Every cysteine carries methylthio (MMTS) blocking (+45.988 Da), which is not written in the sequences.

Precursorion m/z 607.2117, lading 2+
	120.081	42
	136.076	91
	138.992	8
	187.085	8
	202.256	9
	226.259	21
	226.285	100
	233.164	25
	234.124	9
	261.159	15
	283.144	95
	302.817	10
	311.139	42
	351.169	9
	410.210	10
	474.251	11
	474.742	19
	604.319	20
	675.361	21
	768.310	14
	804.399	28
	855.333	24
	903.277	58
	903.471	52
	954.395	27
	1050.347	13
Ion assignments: imm(F) = 120.08, imm(Y) = 136.08, a2 = 283.14, b2 = 311.14, y7 = 903.28, y8 = 1050.35
Possible peptides:
  YFCENCQSK (prob. 50%)
  another sequence or form (prob. 50%)
Precursor neutral mass: 1212.409 Da

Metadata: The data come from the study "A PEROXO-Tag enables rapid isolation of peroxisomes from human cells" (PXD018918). Sample organism: Homo sapiens. Sample conditions: strain: HEK293T; material: whole-cell lysate; extract: none (whole-cell digest); pool: Control-PEROXO and HA-PEROXO cells combined, high pH fractionated. The peptides result from digestion with trypsin. MS instrument: Q Exactive HF-X.